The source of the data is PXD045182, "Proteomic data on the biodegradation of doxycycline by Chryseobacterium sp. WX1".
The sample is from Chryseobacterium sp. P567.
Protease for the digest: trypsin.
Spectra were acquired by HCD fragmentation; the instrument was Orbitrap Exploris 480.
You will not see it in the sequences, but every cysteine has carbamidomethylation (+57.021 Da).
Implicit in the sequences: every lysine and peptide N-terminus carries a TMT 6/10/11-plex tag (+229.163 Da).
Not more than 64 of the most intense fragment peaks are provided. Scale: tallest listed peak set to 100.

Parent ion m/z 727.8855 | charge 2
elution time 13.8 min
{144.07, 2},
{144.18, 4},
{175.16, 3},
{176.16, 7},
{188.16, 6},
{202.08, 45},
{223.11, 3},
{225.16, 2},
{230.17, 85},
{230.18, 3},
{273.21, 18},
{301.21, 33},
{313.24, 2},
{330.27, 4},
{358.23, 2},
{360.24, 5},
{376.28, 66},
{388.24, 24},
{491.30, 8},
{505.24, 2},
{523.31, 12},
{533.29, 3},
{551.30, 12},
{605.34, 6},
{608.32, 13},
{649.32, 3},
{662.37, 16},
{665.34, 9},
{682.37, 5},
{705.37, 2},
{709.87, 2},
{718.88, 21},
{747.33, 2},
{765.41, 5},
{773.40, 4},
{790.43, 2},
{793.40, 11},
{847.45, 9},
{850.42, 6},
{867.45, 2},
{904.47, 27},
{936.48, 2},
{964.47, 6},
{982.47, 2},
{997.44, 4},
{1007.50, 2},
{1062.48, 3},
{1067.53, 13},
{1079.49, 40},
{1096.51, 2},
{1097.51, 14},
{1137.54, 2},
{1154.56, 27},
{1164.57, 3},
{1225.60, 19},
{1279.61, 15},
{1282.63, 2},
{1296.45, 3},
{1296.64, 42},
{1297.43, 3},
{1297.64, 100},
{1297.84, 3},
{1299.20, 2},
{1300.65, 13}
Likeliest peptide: ASYGGQGNDK [0.99]
Molecular formula: C56[13C]8H101N15[15N]2O21; Error: -0.2 ppm; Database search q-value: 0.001; Observed mass: 1453.756 Da
Ion assignments:
m/z 376.28: y1
m/z 491.30: y2
m/z 605.34: y3
m/z 662.37: y4
m/z 790.43: y5
m/z 847.45: y6
m/z 904.47: y7
m/z 1067.53: y8
m/z 1154.56: y9
m/z 301.21: b1
m/z 388.24: b2
m/z 551.30: b3
m/z 608.32: b4
m/z 665.34: b5
m/z 793.40: b6
m/z 850.42: b7
m/z 964.47: b8
m/z 1079.49: b9
m/z 773.40: y5-NH3
m/z 1137.54: y9-NH3
m/z 533.29: b3-H2O
m/z 273.21: a1
m/z 360.24: a2
m/z 523.31: a3
m/z 765.41: a6
m/z 718.88: precursor-H2O++
m/z 230.17: intact tag